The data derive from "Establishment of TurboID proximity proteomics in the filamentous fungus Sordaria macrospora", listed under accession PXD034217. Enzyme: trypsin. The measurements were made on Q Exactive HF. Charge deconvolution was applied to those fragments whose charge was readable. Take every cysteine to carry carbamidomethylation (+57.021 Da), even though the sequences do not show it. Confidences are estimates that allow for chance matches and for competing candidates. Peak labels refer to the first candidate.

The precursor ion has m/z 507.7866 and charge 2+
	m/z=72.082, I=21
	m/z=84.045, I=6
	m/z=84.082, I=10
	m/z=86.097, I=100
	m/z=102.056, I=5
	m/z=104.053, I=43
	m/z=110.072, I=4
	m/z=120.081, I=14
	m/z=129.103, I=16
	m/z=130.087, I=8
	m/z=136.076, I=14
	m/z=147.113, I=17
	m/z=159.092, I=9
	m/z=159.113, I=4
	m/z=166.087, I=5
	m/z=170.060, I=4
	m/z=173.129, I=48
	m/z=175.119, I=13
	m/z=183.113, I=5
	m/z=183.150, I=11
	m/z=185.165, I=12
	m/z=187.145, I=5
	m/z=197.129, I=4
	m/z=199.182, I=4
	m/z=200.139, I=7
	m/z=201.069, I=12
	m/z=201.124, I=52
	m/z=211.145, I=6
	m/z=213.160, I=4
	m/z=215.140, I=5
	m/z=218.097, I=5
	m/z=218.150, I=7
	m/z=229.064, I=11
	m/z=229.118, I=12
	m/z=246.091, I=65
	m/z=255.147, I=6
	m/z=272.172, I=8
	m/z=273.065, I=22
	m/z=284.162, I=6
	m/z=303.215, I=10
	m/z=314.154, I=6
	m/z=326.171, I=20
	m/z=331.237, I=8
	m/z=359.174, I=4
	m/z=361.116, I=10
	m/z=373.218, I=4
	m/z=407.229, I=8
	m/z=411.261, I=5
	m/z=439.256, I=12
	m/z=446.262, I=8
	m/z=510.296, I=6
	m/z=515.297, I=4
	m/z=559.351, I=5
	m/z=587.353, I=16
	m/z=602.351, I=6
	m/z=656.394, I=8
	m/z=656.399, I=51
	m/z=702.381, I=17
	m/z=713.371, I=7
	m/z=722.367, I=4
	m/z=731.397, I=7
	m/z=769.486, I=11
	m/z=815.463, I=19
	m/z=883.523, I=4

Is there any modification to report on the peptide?
No.

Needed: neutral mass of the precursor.
It is 1013.559 Da, since (m/z − 1.00728) × 2 gives that value.

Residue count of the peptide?
Residues: 9.

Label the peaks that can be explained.
y1	147.113
y2	218.150
y3	331.237
y4	446.262
y5	559.351
y6	656.399
y7	769.486
y8	883.523
b2	246.091
b3	359.174
y1-H2O	129.103
y1-NH3	130.087
y2-H2O	200.139
y2-NH3	201.124
b2-NH3	229.064
a2	218.097
internal-LP-CO	183.150
internal-LP	211.145
internal-ID	229.118
internal-PID	326.171
internal-LPID	439.256
internal-PIDLA	510.296
imm. K-NH3	84.082
imm. L/I	86.097
imm. M	104.053

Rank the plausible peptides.
MNLPIDLAK
Certainty: 99%
Could also be: none

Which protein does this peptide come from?
RNA helicase (SMACR_04342, A0A8S9A3V3), residues 1957 to 1965.

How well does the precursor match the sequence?
Error +0.7 ppm vs. calculated m/z 507.7863.